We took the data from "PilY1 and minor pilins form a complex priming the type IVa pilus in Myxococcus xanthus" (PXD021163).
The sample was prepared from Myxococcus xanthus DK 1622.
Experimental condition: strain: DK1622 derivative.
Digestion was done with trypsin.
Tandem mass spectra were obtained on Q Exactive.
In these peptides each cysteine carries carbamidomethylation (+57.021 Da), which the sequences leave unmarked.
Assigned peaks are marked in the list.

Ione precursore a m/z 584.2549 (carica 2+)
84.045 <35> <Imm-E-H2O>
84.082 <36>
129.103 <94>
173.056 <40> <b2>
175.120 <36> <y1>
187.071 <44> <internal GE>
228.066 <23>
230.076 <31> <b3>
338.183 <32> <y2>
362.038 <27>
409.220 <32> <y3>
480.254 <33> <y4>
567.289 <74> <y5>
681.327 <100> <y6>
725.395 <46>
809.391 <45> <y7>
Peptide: DGGEQNSAAYR
Estimated confidence: 0.99
Could also be: none found
Modified residues: none
Monoisotopic mass: 1166.4952 Da
Mass error: +0.0 ppm
Cleavages seen: 9 of 10
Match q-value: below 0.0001
Taxon: Myxococcus xanthus
Residues the ladder does not order: D1-G2